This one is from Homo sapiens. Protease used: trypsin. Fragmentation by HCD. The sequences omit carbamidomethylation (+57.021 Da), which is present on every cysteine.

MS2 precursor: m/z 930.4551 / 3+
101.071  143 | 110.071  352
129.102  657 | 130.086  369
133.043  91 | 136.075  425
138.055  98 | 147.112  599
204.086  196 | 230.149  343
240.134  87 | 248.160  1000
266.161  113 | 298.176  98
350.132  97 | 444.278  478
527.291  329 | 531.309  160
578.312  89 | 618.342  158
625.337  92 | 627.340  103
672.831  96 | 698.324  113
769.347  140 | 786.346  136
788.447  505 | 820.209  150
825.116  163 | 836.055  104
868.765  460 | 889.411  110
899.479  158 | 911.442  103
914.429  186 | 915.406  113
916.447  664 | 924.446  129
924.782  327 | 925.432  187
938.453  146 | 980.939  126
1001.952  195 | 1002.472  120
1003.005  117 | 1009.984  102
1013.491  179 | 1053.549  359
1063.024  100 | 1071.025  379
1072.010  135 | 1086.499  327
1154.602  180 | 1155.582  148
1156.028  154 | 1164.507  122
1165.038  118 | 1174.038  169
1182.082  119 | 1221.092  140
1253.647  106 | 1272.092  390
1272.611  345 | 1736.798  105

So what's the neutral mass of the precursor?
In daltons, 2788.343, from (m/z − 1.00728) × 3.

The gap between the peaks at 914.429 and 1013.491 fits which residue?
Between the peaks lies a gap of 99.062, matching valine (V), for which the residue mass is 99.068.

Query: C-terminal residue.
Lysine (K).

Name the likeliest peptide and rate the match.
[Acetyl]-ADYEKHKVYACEVTHQGLSSPVTK
How sure: high, 98%

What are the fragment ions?
101.071 immonium Q, 110.071 immonium H, 129.102 y1-H2O, 130.086 y1-NH3, 133.043 immonium C(cam), 136.075 immonium Y, 147.112 y1, 230.149 y2-H2O, 248.160 y2, 266.161 y5++, 298.176 int(PVT), 444.278 y4, 527.291 y10++, 531.309 y5, 618.342 y6, 627.340 y12++, 786.346 b6, 788.447 y8, 899.479 y9-NH3, 914.429 b7, 924.446 p-H2O+++, 924.782 p-NH3+++, 938.453 y17++, 1013.491 b8, 1053.549 y10, 1071.025 y19++, 1086.499 b18++, 1154.602 y11, 1164.507 b20-H2O++, 1165.038 b20-NH3++, 1272.611 y22-NH3++, 1736.798 b14

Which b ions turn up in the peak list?
b6, b7, b8, b14 and b18.

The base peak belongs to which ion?
m/z 248.160 is identified as y2, representing the last 2 residues (TK), charge 1+.